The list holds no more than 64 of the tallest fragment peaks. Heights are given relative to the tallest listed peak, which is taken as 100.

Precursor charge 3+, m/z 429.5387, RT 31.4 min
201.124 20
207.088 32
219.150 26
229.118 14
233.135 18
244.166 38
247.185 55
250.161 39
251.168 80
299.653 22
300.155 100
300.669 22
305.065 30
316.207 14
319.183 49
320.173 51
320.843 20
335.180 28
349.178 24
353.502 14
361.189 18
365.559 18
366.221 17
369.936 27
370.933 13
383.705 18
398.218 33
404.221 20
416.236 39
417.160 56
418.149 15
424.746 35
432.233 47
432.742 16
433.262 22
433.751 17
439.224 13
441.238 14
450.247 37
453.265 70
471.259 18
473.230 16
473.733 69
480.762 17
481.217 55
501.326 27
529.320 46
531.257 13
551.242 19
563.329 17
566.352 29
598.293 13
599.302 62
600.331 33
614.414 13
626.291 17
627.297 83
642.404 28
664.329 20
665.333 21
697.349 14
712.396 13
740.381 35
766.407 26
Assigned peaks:
366.221: y3
600.331: y5
300.669: y5^2
481.217: y8^2
353.502: y9^3
229.118: b2
335.180: y6-H3PO4^2
766.407: y7-H3PO4
383.705: y7-H3PO4^2
432.233: y8-H3PO4^2
480.762: y9-H3PO4^2
201.124: a2
Likeliest peptide: LDPPPS(ph)PHANR(+6), 0.99
Modified residues: phosphorylation on S6 and a heavy SILAC label on R11 | Formula: C46[13C]6H82N17O19P | Theoretical neutral mass: 1285.5912 Da | Error: +2.4 ppm | Matched intensity: 16% | Residues the ladder does not order: L1-D2, P4-S6, P7-H8, A9-R11

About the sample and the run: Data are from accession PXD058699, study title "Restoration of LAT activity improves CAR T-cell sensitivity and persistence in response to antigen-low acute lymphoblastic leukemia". The sample was sourced from Homo sapiens. The sample: strain: Jurkat (CD22BBz CAR clone) co-incubated with NALM6; material: cells; time: 15 min co-incubation; extract: phosphopeptides (TiO2 and Fe-NTA enrichment); fraction: high pH fraction 11. The protease here was trypsin. How were the spectra acquired? On Q Exactive HF-X, using HCD.